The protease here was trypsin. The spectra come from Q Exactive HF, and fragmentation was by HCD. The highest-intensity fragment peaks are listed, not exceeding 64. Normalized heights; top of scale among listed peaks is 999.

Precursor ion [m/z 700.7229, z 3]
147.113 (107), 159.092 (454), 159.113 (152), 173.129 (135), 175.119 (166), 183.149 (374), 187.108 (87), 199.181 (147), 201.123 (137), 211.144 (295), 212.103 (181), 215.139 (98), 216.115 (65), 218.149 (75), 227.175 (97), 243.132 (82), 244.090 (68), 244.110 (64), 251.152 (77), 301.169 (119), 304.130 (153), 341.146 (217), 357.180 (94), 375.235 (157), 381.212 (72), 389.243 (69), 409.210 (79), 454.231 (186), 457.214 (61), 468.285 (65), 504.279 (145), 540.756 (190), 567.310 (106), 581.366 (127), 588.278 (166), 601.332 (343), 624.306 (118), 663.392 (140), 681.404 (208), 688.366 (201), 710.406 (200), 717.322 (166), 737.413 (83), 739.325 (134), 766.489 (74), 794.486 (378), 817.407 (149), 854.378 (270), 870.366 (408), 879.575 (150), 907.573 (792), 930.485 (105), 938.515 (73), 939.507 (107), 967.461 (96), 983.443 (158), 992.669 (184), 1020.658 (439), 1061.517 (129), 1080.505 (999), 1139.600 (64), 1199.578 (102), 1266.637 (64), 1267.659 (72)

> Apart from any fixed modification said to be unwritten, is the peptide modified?
No, there is none to report.

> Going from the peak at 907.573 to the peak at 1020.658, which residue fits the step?
Peak-to-peak difference 113.085; matches leucine or isoleucine (L/I), residue mass 113.084.

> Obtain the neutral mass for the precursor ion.
2099.147 Da, found by subtracting 1.00728 from the m/z and multiplying the difference by 3.

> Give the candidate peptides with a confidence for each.
RPVLQSLLLPIMDQDYAK 0.99

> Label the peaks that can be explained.
147.113 is y1, 201.123 is y2-NH3, 218.149 is y2, 381.212 is y3, 457.214 is internal-PIMD, 540.756 is y9^2+, 624.306 is y5, 663.392 is b6-H2O, 681.404 is b6, 739.325 is y6, 766.489 is a7, 794.486 is b7, 870.366 is y7, 879.575 is a8, 907.573 is b8, 983.443 is y8, 1020.658 is b9, 1080.505 is y9

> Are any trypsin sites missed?
No, none.